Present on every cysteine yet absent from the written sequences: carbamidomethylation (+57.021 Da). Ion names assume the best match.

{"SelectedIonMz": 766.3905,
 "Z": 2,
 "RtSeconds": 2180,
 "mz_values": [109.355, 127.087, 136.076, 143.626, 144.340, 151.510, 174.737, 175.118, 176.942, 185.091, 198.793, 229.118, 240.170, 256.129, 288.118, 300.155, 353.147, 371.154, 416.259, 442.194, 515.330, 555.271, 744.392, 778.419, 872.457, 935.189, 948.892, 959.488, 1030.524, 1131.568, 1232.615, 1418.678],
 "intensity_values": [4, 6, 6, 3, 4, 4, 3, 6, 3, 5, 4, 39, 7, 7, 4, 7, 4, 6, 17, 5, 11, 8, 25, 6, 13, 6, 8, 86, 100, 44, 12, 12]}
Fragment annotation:
| m/z | ion |
|---|---|
| 175.118 | y1 |
| 229.118 | b2 |
| 288.118 | DAT internal |
| 300.155 | b3 |
| 416.259 | y3 |
| 515.330 | y4 |
| 555.271 | b6-H2O |
| 744.392 | y6 |
| 872.457 | y7 |
| 959.488 | y8 |
| 1030.524 | y9 |
| 1131.568 | y10 |
| 1232.615 | y11 |
| 1418.678 | y13 |
Peptide candidates:
#1 IDATTASQNDVLQR	99%
Modified residues: none
Molecular formula: C62H106N20O25
Theoretical neutral mass: 1530.7638 Da
Cleavages seen: 11 of 13
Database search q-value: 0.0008
Neutral mass: 1530.766 Da

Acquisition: The origin of the sample is Paramecium tetraurelia. Proteolytic enzyme: trypsin. The mass spectrometer was timsTOF Pro 2.